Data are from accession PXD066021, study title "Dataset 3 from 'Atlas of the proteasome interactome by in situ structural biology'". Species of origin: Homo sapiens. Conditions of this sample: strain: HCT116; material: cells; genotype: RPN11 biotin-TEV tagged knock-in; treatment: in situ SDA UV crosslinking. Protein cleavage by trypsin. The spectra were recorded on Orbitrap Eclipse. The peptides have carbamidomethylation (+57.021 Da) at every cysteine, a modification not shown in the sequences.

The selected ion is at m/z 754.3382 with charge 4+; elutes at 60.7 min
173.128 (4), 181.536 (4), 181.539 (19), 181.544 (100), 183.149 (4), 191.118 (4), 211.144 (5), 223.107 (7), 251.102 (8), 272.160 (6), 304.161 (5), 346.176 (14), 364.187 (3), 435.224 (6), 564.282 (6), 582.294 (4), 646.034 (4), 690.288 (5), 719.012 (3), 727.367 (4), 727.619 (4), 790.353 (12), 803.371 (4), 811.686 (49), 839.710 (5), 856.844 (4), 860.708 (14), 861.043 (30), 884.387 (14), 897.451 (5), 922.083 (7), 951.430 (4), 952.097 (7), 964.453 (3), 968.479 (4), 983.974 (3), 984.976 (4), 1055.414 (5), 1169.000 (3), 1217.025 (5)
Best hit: YSIAFPLLCTHFM[Oxidation]SCTHELCPEER
Posterior probability: 90%
Not ruled out: none
Precursor error: +0.2 ppm
Bond coverage: 8 of 23
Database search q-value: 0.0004
Order not shown by the fragments: Y1-S2, P6-L8, C9-E18, C20-E22, E23-R24
Labelled peaks:
y2 +ER: 304.161
y5 +CPE: 690.288
y6 +L: 803.371
y16^2: 1055.414
y19^2 +PLL: 1217.025
y19^3: 811.686
y20^3 +F: 860.708
y21^3 +A: 884.387
y22^3 +I: 922.083
b2 +YS: 251.102
b3 +I: 364.187
b4 +A: 435.224
b5 +F: 582.294
b3-H2O: 346.176
b5-H2O: 564.282
a2: 223.107
internal SIA: 272.160
y20^3 M+1: 861.043